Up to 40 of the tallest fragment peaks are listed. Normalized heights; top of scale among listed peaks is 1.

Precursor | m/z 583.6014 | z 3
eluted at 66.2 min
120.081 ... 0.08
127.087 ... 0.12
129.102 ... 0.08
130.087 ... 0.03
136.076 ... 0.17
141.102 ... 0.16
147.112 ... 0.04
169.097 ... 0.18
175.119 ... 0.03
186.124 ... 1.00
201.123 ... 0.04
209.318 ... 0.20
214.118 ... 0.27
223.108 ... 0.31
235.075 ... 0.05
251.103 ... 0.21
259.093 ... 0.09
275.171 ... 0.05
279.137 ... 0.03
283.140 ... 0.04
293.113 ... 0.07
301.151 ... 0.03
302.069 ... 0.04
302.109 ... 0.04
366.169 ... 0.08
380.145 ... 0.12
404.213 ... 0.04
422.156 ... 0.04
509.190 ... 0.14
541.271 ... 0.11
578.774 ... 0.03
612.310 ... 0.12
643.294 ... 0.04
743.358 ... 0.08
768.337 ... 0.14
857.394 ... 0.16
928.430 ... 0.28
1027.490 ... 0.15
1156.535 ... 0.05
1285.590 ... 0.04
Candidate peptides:
1. NVSYEEVANMAHEGAK, 99%
Modified residues: none
Error: -0.7 ppm
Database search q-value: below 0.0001
Precursor neutral mass: 1747.782 Da
Explained peaks:
129.102	y(1)-H2O
130.087	y(1)-NH3
136.076	immonium Y
147.112	y(1)
186.124	a(2)
201.123	y(2)-NH3
214.118	b(2)
223.108	internal-SY-CO
251.103	internal-SY
259.093	internal-EE
275.171	y(3)
283.140	b(3)-H2O
293.113	internal-YE
301.151	b(3)
380.145	internal-SYE
404.213	y(4)
422.156	internal-YEE
509.190	internal-SYEE
541.271	y(5)
578.774	y(11)^2
612.310	y(6)
643.294	y(12)^2
743.358	y(7)
768.337	y(14)^2
857.394	y(8)
928.430	y(9)
1027.490	y(10)
1156.535	y(11)
1285.590	y(12)

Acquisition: Recorded for this sample: organism: Liquorilactobacillus hordei; strain: TMW 1.1822; material: whole culture cells; treatment: none (single culture); time: 10 hour; medium: water kefir medium. Digestion enzyme: trypsin. The fragmentation method was HCD, and the measurements were made on Q Exactive HF.